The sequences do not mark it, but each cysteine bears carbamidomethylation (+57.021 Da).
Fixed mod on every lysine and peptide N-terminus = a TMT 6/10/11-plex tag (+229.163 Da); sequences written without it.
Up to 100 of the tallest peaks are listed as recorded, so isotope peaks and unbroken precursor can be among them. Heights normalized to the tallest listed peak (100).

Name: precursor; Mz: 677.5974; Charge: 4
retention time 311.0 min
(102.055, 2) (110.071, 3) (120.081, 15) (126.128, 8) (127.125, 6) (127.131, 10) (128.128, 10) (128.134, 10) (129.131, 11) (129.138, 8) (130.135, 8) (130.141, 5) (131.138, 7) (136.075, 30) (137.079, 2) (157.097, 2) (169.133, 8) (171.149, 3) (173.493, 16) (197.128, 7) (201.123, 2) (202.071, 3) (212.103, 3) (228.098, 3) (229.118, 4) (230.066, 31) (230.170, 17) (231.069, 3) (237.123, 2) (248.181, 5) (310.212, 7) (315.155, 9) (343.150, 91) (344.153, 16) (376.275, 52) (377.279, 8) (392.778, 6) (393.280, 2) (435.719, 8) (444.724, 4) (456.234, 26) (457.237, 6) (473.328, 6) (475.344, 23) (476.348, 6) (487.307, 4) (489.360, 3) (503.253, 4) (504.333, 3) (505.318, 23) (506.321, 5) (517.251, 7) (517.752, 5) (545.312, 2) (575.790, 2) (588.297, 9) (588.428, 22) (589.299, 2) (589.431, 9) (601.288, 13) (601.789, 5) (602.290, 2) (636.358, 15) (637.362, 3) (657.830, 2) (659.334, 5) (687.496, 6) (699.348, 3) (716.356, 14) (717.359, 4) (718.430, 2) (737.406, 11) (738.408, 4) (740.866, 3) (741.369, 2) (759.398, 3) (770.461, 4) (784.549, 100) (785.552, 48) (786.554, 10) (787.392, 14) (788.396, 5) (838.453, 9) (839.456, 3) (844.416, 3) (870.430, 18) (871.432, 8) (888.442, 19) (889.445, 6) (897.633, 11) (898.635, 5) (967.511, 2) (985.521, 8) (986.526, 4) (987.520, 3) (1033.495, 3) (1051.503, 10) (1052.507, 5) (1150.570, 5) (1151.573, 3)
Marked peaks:
376.28 y1+
136.08 Imm-Y
505.32 y2+
888.44 b7+
870.43 b7-H2O+
230.17 whole tag
120.08 Imm-F
636.36 y3+
716.36 b5+
787.39 b6+
737.41 y4+
129.13 reporter
127.13 reporter
1051.50 b8+
128.13 reporter
128.13 reporter
838.45 y5+
588.30 b3+
985.52 y6+
871.43 b7-H2O+ M+1
126.13 reporter
129.14 reporter
377.28 y1+ M+1
130.14 reporter
131.14 reporter
889.45 b7+ M+1
127.13 reporter
788.40 b6+ M+1
130.14 reporter
1052.51 b8+ M+1
1150.57 b9+
506.32 y2+ M+1
659.33 b4+
738.41 y4+ M+1
986.53 y6+ M+1
487.31 y2-H2O+
717.36 b5+ M+1
1033.50 b8-H2O+
637.36 y3+ M+1
987.52 y6+ M+2
759.40 a6+
839.46 y5+ M+1
1151.57 b9+ M+1
102.06 Imm-E
589.30 b3+ M+1
137.08 Imm-Y M+1
967.51 y6-H2O+
Interpretation: WGDAGATYVVESTGVFTTMEK (confidence 99%)
Modified residues: only the fixed ones
Bond coverage: 13 of 20
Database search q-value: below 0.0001
Measured neutral mass: 2706.360 Da
Order not shown by the fragments: W1-D3, V10-V15

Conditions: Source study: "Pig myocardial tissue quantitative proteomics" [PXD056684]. organism=Sus scrofa domesticus. Proteins were cut into peptides with trypsin. Note that the data were acquired on Orbitrap Fusion with HCD fragmentation.